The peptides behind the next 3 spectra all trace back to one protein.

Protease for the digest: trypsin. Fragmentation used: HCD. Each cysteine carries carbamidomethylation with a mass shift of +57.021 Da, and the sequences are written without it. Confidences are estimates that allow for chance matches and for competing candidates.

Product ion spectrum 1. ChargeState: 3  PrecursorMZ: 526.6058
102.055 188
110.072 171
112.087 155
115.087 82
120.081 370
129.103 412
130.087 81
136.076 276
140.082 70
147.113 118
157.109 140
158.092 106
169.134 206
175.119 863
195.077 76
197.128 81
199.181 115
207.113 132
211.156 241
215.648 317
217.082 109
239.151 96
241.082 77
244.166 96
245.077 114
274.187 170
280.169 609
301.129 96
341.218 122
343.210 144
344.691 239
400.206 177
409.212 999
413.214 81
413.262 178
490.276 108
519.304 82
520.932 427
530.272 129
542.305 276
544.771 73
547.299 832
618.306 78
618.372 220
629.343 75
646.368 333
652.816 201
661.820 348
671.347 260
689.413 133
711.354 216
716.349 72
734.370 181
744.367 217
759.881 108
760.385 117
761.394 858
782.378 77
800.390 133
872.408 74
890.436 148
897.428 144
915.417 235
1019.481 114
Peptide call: RVSFGVDEEERVR (confidence 99%)
Peak identities:
175.119  y1
274.187  y2
215.648  y3 2+
280.169  y4 2+
344.691  y5 2+
409.212  y6 2+
544.771  y9 2+
618.306  y10 2+
661.820  y11 2+
711.354  y12 2+
343.210  b3
490.276  b4
547.299  b5
646.368  b6
761.394  b7
890.436  b8
1019.481  b9
652.816  b11 2+
157.109  y1-H2O
158.092  y1-NH3
413.262  y3-NH3
542.305  y4-NH3
671.347  y5-NH3
800.390  y6-NH3
400.206  y6-H2O 2+
915.417  y7-NH3
239.151  b2-NH3
120.081  b2-NH3 2+
530.272  b5-NH3
629.343  b6-NH3
744.367  b7-NH3
519.304  a5
618.372  a6
520.932  precursor-NH3 3+
217.082  internal DE-CO
245.077  internal DE
102.055  immonium E
112.087  immonium R-NH3

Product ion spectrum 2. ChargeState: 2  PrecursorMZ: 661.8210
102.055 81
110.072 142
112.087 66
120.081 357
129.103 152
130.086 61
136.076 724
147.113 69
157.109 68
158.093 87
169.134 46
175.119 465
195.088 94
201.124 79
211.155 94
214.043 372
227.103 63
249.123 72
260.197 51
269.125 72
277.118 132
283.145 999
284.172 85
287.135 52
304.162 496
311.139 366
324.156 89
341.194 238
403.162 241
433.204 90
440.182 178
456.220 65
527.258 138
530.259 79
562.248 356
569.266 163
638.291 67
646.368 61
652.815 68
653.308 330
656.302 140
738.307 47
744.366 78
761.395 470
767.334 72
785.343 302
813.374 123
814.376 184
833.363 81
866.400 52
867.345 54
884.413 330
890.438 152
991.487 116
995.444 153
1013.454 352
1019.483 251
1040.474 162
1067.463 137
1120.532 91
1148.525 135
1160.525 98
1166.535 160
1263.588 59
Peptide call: RVSFGVDEEER (confidence 99%)
Peak identities:
175.119  y1
304.162  y2
433.204  y3
562.248  y4
833.363  y7
1067.463  y9
1166.535  y10
646.368  b6
761.395  b7
890.438  b8
1019.483  b9
1148.525  b10
157.109  y1-H2O
158.093  y1-NH3
287.135  y2-NH3
744.366  b7-NH3
991.487  a9
1120.532  a10
652.815  precursor-H2O 2+
653.308  precursor-NH3 2+
102.055  immonium E
112.087  immonium R-NH3
120.081  immonium F

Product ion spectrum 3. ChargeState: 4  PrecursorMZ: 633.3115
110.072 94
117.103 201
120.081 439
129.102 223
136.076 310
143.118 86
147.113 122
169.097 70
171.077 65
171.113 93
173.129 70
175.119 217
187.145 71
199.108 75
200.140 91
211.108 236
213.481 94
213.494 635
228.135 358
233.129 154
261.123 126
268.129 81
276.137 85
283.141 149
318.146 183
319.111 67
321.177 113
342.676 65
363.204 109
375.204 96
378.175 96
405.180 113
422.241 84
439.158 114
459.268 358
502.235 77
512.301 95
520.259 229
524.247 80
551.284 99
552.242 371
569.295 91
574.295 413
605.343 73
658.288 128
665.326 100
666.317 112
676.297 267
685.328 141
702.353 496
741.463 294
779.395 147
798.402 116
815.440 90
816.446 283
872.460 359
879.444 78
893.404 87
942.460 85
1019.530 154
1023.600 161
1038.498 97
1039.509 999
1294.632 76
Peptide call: M[Oxidation]KEPSSPPPAPTSSTFGLQDGNLR (confidence 99%)
Peak identities:
175.119  y1
459.268  y4
574.295  y5
702.353  y6
815.440  y7
872.460  y8
1019.530  y9
1294.632  y12
879.444  y17 2+
276.137  b2
405.180  b3
502.235  b4
676.297  b6
1038.498  b10
685.328  y6-NH3
342.676  y6-H2O 2+
798.402  y7-NH3
658.288  b6-H2O
378.175  b7-H2O 2+
363.204  internal PPPA
551.284  internal PPAPTS
120.081  immonium F

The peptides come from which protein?
MICOS complex subunit MIC25 (CHCHD6, Q9BRQ6, Homo sapiens).

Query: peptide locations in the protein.
RVSFGVDEEER (11-21), RVSFGVDEEERVR (11-23), MKEPSSPPPAPTSSTFGLQDGNLR (38-61).

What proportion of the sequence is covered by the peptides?
Together they cover 37 out of 235 residues (16%).